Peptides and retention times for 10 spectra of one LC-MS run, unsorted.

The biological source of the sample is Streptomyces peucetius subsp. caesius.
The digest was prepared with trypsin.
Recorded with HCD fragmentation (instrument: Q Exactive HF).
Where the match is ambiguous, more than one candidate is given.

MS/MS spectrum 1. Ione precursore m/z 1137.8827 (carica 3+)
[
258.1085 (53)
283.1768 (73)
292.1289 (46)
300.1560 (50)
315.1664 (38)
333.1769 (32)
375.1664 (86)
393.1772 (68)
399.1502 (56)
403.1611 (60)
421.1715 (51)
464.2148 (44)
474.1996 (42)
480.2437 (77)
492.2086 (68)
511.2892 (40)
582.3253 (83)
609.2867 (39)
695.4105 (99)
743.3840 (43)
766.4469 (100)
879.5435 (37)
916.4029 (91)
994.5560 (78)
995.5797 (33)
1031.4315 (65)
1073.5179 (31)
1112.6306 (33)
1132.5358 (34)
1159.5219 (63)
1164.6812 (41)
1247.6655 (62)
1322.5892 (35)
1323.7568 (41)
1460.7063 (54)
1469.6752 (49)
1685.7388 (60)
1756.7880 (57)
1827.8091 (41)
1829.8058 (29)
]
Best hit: EAGYAPGKDIALALDVAASEFYKDGSYEFEGK
Probability correct: 0.99
Fragment assignments: 333.1769 -> y(3), 480.2437 -> y(4), 609.2867 -> y(5), 916.4029 -> y(8), 1031.4315 -> y(9), 1159.5219 -> y(10), 1322.5892 -> y(11), 1685.7388 -> y(14), 1827.8091 -> y(16), 1460.7063 -> y(27)^2, 258.1085 -> b(3), 421.1715 -> b(4), 492.2086 -> b(5), 1073.5179 -> b(11), 743.3840 -> b(15)^2, 315.1664 -> y(3)-18, 403.1611 -> b(4)-18, 474.1996 -> b(5)-18, 393.1772 -> a(4), 464.2148 -> a(5), 283.1768 -> internal-PGK, 292.1289 -> internal-AGY, 300.1560 -> internal-DIA, 511.2892 -> internal-PGKDI, 582.3253 -> internal-PGKDIA
Elution time: 66.5 minutes

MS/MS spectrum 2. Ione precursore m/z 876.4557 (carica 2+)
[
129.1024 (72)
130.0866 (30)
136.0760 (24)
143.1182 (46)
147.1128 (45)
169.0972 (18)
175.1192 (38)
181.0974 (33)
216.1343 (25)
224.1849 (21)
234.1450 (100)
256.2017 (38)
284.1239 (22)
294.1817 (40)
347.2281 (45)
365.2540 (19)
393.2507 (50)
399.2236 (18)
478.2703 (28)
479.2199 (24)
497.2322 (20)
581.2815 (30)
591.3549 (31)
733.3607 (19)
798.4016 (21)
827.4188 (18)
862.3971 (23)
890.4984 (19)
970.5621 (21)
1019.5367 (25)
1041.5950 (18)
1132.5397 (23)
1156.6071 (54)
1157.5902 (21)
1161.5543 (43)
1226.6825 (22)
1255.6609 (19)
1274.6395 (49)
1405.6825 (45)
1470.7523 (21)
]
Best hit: VGGPADVHELADLMISK
Probability correct: 0.99
Fragment assignments: 147.1128 -> y(1), 234.1450 -> y(2), 347.2281 -> y(3), 478.2703 -> y(4), 591.3549 -> y(5), 890.4984 -> y(8), 1019.5367 -> y(9), 1156.6071 -> y(10), 1255.6609 -> y(11), 798.4016 -> y(15)^2, 497.2322 -> b(6), 733.3607 -> b(8), 862.3971 -> b(9), 1161.5543 -> b(12), 581.2815 -> b(12)^2, 1274.6395 -> b(13), 1405.6825 -> b(14), 130.0866 -> y(1)-17, 216.1343 -> y(2)-18, 479.2199 -> b(6)-18, 129.1024 -> a(2), 169.0972 -> internal-PA, 284.1239 -> internal-PAD
Elution time: 55.4 minutes

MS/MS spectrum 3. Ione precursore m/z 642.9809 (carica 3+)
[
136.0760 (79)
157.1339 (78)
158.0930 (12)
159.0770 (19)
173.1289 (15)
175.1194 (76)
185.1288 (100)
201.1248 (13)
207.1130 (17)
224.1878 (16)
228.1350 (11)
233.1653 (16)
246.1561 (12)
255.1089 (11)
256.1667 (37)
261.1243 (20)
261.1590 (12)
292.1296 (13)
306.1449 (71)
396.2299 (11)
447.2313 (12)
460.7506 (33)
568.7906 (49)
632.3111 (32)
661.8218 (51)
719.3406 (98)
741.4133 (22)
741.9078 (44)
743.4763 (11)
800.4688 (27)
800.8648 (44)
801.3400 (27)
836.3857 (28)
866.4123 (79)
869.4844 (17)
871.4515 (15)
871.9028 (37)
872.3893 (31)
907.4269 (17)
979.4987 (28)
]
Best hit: LAAAYDADTDEERAFLR
Probability correct: 0.99
Fragment assignments: 175.1194 -> y(1), 396.2299 -> y(6)^2, 460.7506 -> y(7)^2, 568.7906 -> y(9)^2, 661.8218 -> y(11)^2, 719.3406 -> y(12)^2, 800.8648 -> y(13)^2, 836.3857 -> y(14)^2, 871.9028 -> y(15)^2, 907.4269 -> y(16)^2, 185.1288 -> b(2), 256.1667 -> b(3), 158.0930 -> y(1)-17, 157.1339 -> a(2), 233.1653 -> internal-FL-28, 261.1590 -> internal-FL, 306.1449 -> internal-AAY, 136.0760 -> imm(Y)
Elution time: 42.0 minutes

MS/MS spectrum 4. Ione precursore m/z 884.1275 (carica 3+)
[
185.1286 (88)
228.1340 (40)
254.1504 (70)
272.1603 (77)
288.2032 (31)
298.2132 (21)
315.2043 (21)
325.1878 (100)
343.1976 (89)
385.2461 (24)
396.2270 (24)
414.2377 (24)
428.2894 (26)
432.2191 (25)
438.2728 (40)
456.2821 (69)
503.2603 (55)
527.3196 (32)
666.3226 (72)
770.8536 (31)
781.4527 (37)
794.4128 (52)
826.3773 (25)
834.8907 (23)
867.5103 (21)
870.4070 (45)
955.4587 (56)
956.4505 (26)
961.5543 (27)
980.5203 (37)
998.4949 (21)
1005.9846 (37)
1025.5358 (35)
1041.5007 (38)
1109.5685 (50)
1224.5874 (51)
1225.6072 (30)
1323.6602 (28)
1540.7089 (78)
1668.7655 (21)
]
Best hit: IAISALATGLAQGC(cam)VDESVKYAQER
Probability correct: 0.99
Fragment assignments: 432.2191 -> y(3), 503.2603 -> y(4), 666.3226 -> y(5), 794.4128 -> y(6), 980.5203 -> y(8), 1109.5685 -> y(9), 1224.5874 -> y(10), 1323.6602 -> y(11), 1540.7089 -> y(13), 770.8536 -> y(13)^2, 1668.7655 -> y(14), 834.8907 -> y(14)^2, 870.4070 -> y(15)^2, 955.4587 -> y(17)^2, 1005.9846 -> y(18)^2, 1041.5007 -> y(19)^2, 185.1286 -> b(2), 298.2132 -> b(3), 385.2461 -> b(4), 456.2821 -> b(5), 826.3773 -> y(14)-17^2, 438.2728 -> b(5)-18, 428.2894 -> a(5), 254.1504 -> internal-AIS-18, 272.1603 -> internal-AIS, 315.2043 -> internal-SVK, 343.1976 -> internal-AISA
Elution time: 57.8 minutes

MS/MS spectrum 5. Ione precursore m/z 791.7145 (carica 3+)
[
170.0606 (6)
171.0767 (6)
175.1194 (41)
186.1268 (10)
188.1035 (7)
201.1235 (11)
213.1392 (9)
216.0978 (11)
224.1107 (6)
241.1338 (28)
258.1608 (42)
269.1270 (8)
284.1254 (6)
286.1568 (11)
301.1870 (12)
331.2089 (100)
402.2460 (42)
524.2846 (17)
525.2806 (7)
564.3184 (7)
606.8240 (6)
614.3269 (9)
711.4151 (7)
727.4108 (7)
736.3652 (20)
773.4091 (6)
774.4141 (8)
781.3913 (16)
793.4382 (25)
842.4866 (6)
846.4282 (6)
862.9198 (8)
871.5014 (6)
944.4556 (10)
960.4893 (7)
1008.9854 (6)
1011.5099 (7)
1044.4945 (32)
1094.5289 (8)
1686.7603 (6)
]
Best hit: WVAEYYPHDRAEELPDGGLR
Probability correct: 0.99
Fragment assignments: 175.1194 -> y(1), 402.2460 -> y(4), 614.3269 -> y(6), 727.4108 -> y(7), 606.8240 -> y(11)^2, 781.3913 -> y(14)^2, 862.9198 -> y(15)^2, 944.4556 -> y(16)^2, 1008.9854 -> y(17)^2, 1044.4945 -> y(18)^2, 286.1568 -> b(2), 258.1608 -> a(2)
Elution time: 42.3 minutes

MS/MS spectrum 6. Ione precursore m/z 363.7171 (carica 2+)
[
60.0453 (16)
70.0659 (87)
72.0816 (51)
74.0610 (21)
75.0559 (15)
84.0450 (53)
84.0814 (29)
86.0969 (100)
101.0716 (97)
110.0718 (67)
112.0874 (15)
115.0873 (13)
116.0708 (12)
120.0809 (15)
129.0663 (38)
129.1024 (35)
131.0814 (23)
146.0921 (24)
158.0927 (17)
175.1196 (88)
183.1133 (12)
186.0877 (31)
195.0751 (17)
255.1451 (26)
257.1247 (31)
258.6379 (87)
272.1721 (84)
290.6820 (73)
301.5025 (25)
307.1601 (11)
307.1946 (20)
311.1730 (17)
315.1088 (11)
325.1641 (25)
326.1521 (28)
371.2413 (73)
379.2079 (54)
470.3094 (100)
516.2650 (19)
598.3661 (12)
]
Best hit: AGQVVPR
Probability correct: 0.99
Fragment assignments: 175.1196 -> y(1), 272.1721 -> y(2), 371.2413 -> y(3), 470.3094 -> y(4), 598.3661 -> y(5), 129.0663 -> b(2), 257.1247 -> b(3), 158.0927 -> y(1)-17, 255.1451 -> y(2)-17, 101.0716 -> a(2), 186.0877 -> internal-GQ, 70.0659 -> imm(P), 72.0816 -> imm(V), 84.0450 -> imm(Q-17), 112.0874 -> imm(R-17)
Elution time: 19.1 minutes

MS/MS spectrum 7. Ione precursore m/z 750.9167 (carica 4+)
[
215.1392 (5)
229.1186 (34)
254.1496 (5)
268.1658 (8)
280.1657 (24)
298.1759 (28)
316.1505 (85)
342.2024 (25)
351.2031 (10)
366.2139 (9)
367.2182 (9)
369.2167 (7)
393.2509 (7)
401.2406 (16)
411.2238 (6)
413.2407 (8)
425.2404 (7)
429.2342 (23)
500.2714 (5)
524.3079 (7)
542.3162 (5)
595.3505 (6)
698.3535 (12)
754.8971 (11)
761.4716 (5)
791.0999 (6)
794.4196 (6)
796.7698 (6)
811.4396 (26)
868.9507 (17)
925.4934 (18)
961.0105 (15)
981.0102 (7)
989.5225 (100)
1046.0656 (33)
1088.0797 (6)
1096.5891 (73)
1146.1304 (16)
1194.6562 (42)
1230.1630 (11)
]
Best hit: TVDLIAPVTIGALDLIASGRTEFTKQDR
Probability correct: 0.99
Fragment assignments: 794.4196 -> y(6), 698.3535 -> y(12)^2, 754.8971 -> y(13)^2, 811.4396 -> y(14)^2, 868.9507 -> y(15)^2, 925.4934 -> y(16)^2, 961.0105 -> y(17)^2, 989.5225 -> y(18)^2, 1046.0656 -> y(19)^2, 1096.5891 -> y(20)^2, 1146.1304 -> y(21)^2, 1194.6562 -> y(22)^2, 796.7698 -> y(22)^3, 1230.1630 -> y(23)^2, 316.1505 -> b(3), 429.2342 -> b(4), 542.3162 -> b(5), 981.0102 -> y(18)-17^2, 1088.0797 -> y(20)-17^2, 411.2238 -> b(4)-18, 524.3079 -> b(5)-18, 595.3505 -> b(6)-18, 401.2406 -> a(4), 215.1392 -> internal-TI, 229.1186 -> internal-DL, 268.1658 -> internal-APV, 280.1657 -> internal-PVT-18, 298.1759 -> internal-PVT, 342.2024 -> internal-DLI, 369.2167 -> internal-APVT, 413.2407 -> internal-DLIA
Elution time: 66.9 minutes

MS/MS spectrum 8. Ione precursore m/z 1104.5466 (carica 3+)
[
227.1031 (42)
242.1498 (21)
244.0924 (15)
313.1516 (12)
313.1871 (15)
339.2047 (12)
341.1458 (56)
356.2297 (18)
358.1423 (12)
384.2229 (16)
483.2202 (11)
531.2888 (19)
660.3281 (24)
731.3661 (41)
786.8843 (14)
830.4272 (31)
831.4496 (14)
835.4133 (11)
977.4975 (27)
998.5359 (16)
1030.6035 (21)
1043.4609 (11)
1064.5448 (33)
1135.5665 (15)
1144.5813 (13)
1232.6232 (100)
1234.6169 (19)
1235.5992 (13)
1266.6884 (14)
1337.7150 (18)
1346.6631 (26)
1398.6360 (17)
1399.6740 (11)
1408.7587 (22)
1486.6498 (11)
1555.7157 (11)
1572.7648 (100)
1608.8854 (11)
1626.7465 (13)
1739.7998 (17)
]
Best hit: AGIAAAEYSAKSDYVELPENPASFVAEQVER
Probability correct: 0.99
Fragment assignments: 531.2888 -> y(4), 660.3281 -> y(5), 731.3661 -> y(6), 830.4272 -> y(7), 977.4975 -> y(8), 1064.5448 -> y(9), 1135.5665 -> y(10), 1232.6232 -> y(11), 1346.6631 -> y(12), 1572.7648 -> y(14), 786.8843 -> y(14)^2, 242.1498 -> b(3), 313.1871 -> b(4), 384.2229 -> b(5), 1235.5992 -> b(13), 1398.6360 -> b(14), 1626.7465 -> b(16), 1555.7157 -> y(14)-17, 356.2297 -> a(5), 227.1031 -> internal-PE, 244.0924 -> internal-EN, 341.1458 -> internal-PEN
Elution time: 61.2 minutes

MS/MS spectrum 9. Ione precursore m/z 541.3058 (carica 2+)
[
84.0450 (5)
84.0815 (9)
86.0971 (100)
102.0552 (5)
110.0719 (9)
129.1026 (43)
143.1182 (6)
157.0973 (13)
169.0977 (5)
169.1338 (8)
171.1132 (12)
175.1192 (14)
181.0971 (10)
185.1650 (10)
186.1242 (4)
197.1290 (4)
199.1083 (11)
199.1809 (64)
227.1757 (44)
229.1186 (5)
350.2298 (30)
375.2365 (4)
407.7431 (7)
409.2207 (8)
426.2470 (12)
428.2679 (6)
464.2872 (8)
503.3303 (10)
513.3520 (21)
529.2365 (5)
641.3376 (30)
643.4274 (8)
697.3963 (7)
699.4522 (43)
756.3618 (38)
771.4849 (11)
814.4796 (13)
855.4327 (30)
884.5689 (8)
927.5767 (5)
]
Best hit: LLVDGGTPGPR
Probability correct: 0.99
Fragment assignments: 175.1192 -> y(1), 426.2470 -> y(4), 641.3376 -> y(7), 756.3618 -> y(8), 855.4327 -> y(9), 227.1757 -> b(2), 409.2207 -> y(4)-17, 199.1809 -> a(2), 171.1132 -> internal-TP-28, 181.0971 -> internal-TP-18, 199.1083 -> internal-TP, 86.0971 -> imm(L/I)
Elution time: 31.9 minutes

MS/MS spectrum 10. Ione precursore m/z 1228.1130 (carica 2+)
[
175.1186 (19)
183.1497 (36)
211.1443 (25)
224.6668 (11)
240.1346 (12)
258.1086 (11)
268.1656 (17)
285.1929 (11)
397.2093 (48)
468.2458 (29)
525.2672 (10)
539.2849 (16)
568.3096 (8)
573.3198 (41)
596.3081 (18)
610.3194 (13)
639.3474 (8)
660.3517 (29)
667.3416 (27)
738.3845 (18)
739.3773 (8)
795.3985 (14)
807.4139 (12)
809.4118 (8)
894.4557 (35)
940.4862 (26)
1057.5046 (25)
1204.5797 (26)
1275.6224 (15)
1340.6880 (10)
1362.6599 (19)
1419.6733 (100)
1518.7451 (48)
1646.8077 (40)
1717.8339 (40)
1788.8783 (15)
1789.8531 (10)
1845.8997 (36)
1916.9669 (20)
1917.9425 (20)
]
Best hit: AAPLGEAGAAQVGSAFYSFSPAMVR
Probability correct: 0.99
Fragment assignments: 175.1186 -> y(1), 573.3198 -> y(5), 660.3517 -> y(6), 807.4139 -> y(7), 894.4557 -> y(8), 1057.5046 -> y(9), 1204.5797 -> y(10), 1275.6224 -> y(11), 1362.6599 -> y(12), 1419.6733 -> y(13), 1518.7451 -> y(14), 1646.8077 -> y(15), 1717.8339 -> y(16), 1788.8783 -> y(17), 1845.8997 -> y(18), 1916.9669 -> y(19), 240.1346 -> b(3), 539.2849 -> b(6), 610.3194 -> b(7), 667.3416 -> b(8), 738.3845 -> b(9), 809.4118 -> b(10), 639.3474 -> a(8), 183.1497 -> internal-PL-28, 211.1443 -> internal-PL, 258.1086 -> internal-GEA, 268.1656 -> internal-PLG, 397.2093 -> internal-PLGE, 468.2458 -> internal-PLGEA, 525.2672 -> internal-PLGEAG
Elution time: 63.5 minutes